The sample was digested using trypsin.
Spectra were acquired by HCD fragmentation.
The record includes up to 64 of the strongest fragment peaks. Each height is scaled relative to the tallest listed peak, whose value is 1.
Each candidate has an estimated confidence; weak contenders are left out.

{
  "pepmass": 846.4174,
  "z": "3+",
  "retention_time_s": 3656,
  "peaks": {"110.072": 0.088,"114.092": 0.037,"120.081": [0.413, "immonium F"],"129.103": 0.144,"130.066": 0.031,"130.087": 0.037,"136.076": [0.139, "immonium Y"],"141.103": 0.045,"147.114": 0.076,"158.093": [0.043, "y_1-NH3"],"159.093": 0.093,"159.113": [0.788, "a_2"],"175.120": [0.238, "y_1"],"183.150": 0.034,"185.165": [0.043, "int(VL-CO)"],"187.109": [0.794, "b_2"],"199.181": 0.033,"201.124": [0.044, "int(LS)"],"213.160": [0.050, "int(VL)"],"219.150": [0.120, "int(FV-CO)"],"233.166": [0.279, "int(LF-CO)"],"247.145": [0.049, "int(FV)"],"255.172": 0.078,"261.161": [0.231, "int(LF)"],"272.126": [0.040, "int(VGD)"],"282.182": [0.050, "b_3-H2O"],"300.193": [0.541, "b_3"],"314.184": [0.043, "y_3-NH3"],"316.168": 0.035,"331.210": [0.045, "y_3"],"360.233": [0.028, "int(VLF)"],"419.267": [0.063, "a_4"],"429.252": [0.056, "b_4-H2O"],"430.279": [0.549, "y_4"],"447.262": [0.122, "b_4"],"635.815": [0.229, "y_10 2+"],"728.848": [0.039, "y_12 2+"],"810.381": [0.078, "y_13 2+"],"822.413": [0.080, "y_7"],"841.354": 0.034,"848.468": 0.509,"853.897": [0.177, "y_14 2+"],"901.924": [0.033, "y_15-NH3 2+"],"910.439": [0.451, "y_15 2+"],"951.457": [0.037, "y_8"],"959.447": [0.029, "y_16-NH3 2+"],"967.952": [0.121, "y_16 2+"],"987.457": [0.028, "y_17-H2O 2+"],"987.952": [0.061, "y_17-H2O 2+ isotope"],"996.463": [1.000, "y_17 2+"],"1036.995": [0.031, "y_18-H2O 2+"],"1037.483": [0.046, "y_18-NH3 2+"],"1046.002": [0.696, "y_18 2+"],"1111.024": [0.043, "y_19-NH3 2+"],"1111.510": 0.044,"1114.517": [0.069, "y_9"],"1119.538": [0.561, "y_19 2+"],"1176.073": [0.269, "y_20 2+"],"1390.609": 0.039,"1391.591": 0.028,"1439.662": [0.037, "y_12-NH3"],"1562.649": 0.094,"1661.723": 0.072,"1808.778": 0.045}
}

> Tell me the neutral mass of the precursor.
Using (m/z − 1.00728) × 3, the mass is 2536.230 Da.

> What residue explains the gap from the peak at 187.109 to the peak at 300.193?
Delta = 113.084; match: leucine or isoleucine (L/I) (residue mass 113.084).

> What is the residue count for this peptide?
22 amino acid residues.

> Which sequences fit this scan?
SVLFVGDLSYADRYEYNDVGVR [very strong]

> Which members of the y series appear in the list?
y1, y3, y4, y7, y8, y9, y10, y12, y13, y14, y15, y16, y17, y18, y19 and y20.

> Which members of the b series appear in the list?
b2, b3 and b4.